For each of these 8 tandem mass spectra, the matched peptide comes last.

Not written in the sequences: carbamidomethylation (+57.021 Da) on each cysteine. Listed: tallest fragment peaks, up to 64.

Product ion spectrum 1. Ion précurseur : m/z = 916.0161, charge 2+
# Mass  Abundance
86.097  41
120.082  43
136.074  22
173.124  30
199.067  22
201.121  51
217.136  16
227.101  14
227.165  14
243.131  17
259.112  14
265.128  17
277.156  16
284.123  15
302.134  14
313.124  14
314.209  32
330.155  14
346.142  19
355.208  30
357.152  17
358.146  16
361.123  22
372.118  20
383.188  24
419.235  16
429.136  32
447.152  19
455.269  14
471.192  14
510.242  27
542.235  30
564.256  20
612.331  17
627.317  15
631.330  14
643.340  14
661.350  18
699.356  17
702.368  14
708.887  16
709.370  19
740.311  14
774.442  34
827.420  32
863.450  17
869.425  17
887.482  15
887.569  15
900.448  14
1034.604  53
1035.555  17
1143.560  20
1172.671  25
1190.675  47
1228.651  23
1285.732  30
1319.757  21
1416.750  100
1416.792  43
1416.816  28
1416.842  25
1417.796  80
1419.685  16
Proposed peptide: SILTPEGVFILNLVCR (strong, 90%)
Protein's organism: Homo sapiens | Measured neutral mass: 1830.018 Da | Stretches of unproven order: S1-I2, P5-E6, G7-I10, N12-R16
Assignments:
immonium L/I: 86.10
immonium F: 120.08
b2: 201.12
int PEG: 284.12
b3: 314.21
y5: 661.35
y12++: 708.89
y6: 774.44
y10: 1190.68
y12: 1416.75

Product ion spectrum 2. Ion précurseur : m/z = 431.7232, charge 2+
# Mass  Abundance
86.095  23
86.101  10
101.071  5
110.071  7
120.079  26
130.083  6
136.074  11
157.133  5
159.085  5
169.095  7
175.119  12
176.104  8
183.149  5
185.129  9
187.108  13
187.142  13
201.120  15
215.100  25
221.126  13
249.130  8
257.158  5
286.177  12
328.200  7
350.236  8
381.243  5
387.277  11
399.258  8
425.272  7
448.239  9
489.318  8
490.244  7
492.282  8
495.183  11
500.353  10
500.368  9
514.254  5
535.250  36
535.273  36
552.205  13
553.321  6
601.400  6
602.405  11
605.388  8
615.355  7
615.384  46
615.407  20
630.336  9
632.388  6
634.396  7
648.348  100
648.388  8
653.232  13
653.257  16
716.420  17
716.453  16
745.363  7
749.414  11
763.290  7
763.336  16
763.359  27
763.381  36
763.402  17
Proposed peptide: VDLSSWR (very strong, 99%)
Protein's organism: Homo sapiens | Measured neutral mass: 861.432 Da | Stretches of unproven order: S5-W6
Assignments:
immonium L/I: 86.10
y1: 175.12
a2: 187.11
b2: 215.10
y3: 448.24
y4: 535.27
y5-H2O: 630.34
y5: 648.35
y6-H2O: 745.36
y6: 763.38

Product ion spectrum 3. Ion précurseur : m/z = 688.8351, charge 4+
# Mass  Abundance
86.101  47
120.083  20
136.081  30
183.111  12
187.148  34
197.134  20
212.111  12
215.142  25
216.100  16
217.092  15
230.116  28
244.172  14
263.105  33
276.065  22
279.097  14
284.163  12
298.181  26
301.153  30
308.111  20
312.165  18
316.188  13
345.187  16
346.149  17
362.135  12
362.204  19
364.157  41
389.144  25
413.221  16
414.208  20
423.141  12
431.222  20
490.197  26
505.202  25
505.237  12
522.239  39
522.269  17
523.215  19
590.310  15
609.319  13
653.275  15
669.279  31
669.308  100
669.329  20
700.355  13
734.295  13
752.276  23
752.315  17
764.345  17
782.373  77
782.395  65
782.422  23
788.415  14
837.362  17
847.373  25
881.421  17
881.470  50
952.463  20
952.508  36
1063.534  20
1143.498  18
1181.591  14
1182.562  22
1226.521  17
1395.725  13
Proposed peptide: FDTLCDLYDTLTITQAVIFCNTK (strong, 90%)
Protein's organism: Homo sapiens | Measured neutral mass: 2751.311 Da | Stretches of unproven order: F1-D2, L4-D9, T10-L11, T12-I13, T14-Q15, N21-K23
Assignments:
immonium F: 120.08
b2: 263.11
int TLT-H2O: 298.18
int TQA: 301.15
int TLT: 316.19
b3-H2O: 346.15
y3: 362.20
b3: 364.16
int DTLC: 490.20
y4-NH3: 505.20
y4: 522.24
y5: 669.31
b6-H2O: 734.30
y6: 782.40
b7-H2O: 847.37
y7: 881.47
y8: 952.51
y9-NH3: 1063.53
b9: 1143.50
y10: 1181.59
b10-H2O: 1226.52
y12: 1395.73

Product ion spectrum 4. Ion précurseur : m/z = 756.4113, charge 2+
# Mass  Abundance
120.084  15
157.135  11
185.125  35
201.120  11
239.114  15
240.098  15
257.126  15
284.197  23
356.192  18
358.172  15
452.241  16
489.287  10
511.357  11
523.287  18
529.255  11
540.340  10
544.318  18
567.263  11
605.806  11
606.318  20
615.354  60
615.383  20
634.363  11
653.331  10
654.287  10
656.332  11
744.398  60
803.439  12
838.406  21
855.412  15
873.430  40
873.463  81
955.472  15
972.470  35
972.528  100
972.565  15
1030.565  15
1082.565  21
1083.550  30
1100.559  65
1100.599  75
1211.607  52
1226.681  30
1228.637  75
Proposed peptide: LAVQQVEEAQQLR (very strong, 99%)
Protein's organism: Homo sapiens | Measured neutral mass: 1510.808 Da | Stretches of unproven order: L1-A2, Q10-R13
Assignments:
a2: 157.14
b2: 185.13
int QQ: 257.13
b3: 284.20
int VQQ: 356.19
b5-NH3: 523.29
y4: 544.32
y10-H2O++: 605.81
y5: 615.35
y6: 744.40
y7: 873.43
y8-NH3: 955.47
y8: 972.53
y9-H2O: 1082.57
y9-NH3: 1083.55
y9: 1100.56
y10-NH3: 1211.61
y10: 1228.64

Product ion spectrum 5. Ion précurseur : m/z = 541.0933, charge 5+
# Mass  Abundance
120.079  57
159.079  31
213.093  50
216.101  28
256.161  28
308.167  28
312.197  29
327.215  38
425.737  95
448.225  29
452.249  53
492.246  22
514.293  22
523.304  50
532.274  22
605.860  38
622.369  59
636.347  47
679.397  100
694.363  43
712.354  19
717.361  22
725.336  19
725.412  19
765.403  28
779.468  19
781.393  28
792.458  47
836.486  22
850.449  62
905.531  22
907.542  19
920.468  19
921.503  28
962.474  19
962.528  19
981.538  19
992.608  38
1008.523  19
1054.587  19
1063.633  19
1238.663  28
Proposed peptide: RGIHSAIDASQTPDVVFASILAAFSK (strong, 90%)
Protein's organism: Homo sapiens | Measured neutral mass: 2700.430 Da | Stretches of unproven order: R1-I3, H4-D8, Q11-V16, S19-A22, A23-K26
Assignments:
immonium F: 120.08
b3: 327.22
b8++: 425.74
y4: 452.25
y8: 836.49
b8: 850.45
y9: 907.54
b9: 921.50
b10: 1008.52
y10: 1054.59

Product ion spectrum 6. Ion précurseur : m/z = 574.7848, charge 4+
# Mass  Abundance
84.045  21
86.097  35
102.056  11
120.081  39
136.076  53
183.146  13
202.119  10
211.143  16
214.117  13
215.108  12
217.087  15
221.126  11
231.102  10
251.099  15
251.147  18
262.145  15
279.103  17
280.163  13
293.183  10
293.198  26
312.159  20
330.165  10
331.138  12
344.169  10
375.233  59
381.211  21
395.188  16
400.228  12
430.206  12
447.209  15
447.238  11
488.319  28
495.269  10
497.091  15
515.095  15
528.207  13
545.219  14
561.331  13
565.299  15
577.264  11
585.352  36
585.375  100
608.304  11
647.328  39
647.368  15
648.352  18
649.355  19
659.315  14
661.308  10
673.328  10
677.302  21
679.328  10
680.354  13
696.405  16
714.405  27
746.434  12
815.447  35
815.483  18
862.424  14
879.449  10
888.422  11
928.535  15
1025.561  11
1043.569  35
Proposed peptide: YDPSLTFSENVDLTEPIISR (strong, 90%)
Protein's organism: Homo sapiens | Measured neutral mass: 2295.110 Da | Stretches of unproven order: Y1-D2, P3-T6, F7-V11, S19-R20
Assignments:
immonium L/I: 86.10
immonium E: 102.06
immonium F: 120.08
immonium Y: 136.08
int PI-CO: 183.15
int PI: 211.14
int NV: 214.12
a2: 251.10
y2: 262.15
b2: 279.10
y5++: 293.18
int DLT: 330.17
y3: 375.23
y4: 488.32
y5: 585.38
b6-H2O: 659.32
b6: 677.30
y6-H2O: 696.41
y6: 714.41
y7: 815.45
y8: 928.54
y9-H2O: 1025.56
y9: 1043.57

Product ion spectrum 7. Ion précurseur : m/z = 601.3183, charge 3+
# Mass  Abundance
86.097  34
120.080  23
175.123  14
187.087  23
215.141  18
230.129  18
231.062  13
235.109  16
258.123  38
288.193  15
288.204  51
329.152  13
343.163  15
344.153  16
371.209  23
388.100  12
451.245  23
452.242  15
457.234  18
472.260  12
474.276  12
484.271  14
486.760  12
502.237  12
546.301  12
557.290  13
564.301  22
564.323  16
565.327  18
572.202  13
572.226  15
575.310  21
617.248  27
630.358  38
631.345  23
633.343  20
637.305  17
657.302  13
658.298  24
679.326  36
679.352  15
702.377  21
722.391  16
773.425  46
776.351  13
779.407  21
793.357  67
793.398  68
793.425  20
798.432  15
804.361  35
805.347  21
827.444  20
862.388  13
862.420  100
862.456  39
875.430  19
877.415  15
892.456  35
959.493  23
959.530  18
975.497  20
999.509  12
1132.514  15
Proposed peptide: AWLISQQIPQFEDVK (strong, 85%)
Protein's organism: Homo sapiens | Measured neutral mass: 1800.933 Da | Stretches of unproven order: A1-W2, I4-Q7, P9-K15
Assignments:
immonium L/I: 86.10
immonium F: 120.08
a2: 230.13
b2: 258.12
b3: 371.21
b7: 827.44
y7: 862.42
y8: 975.50

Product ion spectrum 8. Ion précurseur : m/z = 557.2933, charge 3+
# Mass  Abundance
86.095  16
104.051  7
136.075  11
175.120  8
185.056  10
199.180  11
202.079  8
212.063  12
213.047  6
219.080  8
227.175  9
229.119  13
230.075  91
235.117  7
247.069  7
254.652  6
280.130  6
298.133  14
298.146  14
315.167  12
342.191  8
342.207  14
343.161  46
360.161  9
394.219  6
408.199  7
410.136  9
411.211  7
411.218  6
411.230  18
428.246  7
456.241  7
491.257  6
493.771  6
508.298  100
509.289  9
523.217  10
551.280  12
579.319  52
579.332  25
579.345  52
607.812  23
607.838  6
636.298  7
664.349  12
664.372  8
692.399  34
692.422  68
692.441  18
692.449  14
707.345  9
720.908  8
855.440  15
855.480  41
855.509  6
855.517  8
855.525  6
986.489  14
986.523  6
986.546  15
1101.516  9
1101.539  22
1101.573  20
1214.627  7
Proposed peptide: DNLLLDMYLAPHVR (very strong, 99%)
Protein's organism: Homo sapiens | Measured neutral mass: 1668.858 Da | Stretches of unproven order: D1-N2, P11-V13
Assignments:
immonium L/I: 86.10
immonium M: 104.05
immonium Y: 136.08
y1: 175.12
int LL-CO: 199.18
a2: 202.08
b2-H2O: 212.06
b2-NH3: 213.05
int LL: 227.18
int LD: 229.12
b2: 230.08
int PH: 235.12
y4++: 254.65
a3: 315.17
b3: 343.16
int LDM: 360.16
y3-NH3: 394.22
int DMY: 410.14
y7++: 428.25
b4: 456.24
y8++: 493.77
y4: 508.30
y9++: 551.28
y5: 579.33
y10++: 607.81
y11++: 664.37
y6: 692.42
y12++: 720.91
y7: 855.48
y8: 986.52
y9: 1101.54
y10: 1214.63

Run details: Sampled organism(s): Homo sapiens. For digestion, trypsin was used. Mass spectrometer: TripleTOF 5600.